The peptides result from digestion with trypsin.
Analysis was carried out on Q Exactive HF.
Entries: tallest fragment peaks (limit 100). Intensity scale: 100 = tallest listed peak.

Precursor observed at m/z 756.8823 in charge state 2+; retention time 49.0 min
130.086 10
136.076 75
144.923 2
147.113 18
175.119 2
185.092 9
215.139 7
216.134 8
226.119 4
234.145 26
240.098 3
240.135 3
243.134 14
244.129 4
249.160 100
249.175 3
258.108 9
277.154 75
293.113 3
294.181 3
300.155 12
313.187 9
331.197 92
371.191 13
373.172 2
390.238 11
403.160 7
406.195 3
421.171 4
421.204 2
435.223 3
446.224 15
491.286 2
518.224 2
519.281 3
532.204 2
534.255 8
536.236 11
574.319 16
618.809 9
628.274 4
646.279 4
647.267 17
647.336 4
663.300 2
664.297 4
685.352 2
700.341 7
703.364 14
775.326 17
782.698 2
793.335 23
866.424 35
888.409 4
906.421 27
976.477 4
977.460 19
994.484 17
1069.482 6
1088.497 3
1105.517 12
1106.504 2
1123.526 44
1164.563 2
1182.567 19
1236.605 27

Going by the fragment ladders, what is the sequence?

With m/z 756.8823 and charge 2+, the precursor has a neutral mass of 1511.750 Da.

Reading from the C-terminal end, the y series starts at water plus a proton (19.018):
y1 147.113: +128.095 = K
y2 234.145: +87.032 = S
y3 331.197: +97.052 = P
y4 446.224: +115.027 = D
y5 574.319: +128.095 = K
y6 703.364: +129.045 = E
y7 866.424: +163.060 = Y
y8 994.484: +128.060 = Q
y9 1123.526: +129.042 = E
y10 1236.605: +113.079 = L/I
Going from the last y ion to the whole peptide (MH+): 276.15 = a gap that may be L/I + Y (this step gives no order)

Take a proton (1.007) as the start and read the b series from the N-terminus:
b2 277.154: +276.147 = a gap that may be L/I + Y (this step gives no order)
b3 390.238: +113.084 = L/I
b4 519.281: +129.043 = E
b5 647.336: +128.055 = Q
b(n) 1182.567: +535.231 = a gap that this step does not resolve
Difference between MH+ less water and the last b ion: 312.18 = a gap that this step does not resolve

What the steps support is <gap 276.147>LEQYEKDPSK; they leave the rest open. Each L may be isoleucine.

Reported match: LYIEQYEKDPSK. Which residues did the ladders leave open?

The gap of 276.147 is LY, calculated 276.147.
Its calculated mass is 1511.751 Da, and the precursor gives 1511.750.

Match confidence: very high, 99%
Peak annotations:
m/z 130.086: y1-NH3
m/z 136.076: Y immonium
m/z 147.113: y1
m/z 185.092: internal PS
m/z 215.139: internal IE-CO
m/z 216.134: y2-H2O
m/z 234.145: y2
m/z 240.098: internal EQ-H2O
m/z 243.134: internal IE
m/z 244.129: internal KD
m/z 249.160: a2
m/z 258.108: internal EQ
m/z 277.154: b2
m/z 293.113: internal YE
m/z 313.187: y3-H2O
m/z 331.197: y3
m/z 371.191: internal IEQ
m/z 373.172: internal EKD
m/z 390.238: b3
m/z 403.160: internal EQY-H2O
m/z 406.195: internal YIE
m/z 421.171: internal EQY
m/z 446.224: y4
m/z 491.286: a4
m/z 519.281: b4
m/z 534.255: internal YIEQ
m/z 536.236: internal YEKD
m/z 574.319: y5
m/z 618.809: y10++
m/z 647.336: b5
m/z 685.352: y6-H2O
m/z 700.341: y11++
m/z 703.364: y6
m/z 866.424: y7
m/z 976.477: y8-H2O
m/z 977.460: y8-NH3
m/z 994.484: y8
m/z 1105.517: y9-H2O
m/z 1106.504: y9-NH3
m/z 1123.526: y9
m/z 1164.563: b9-H2O
m/z 1182.567: b9
m/z 1236.605: y10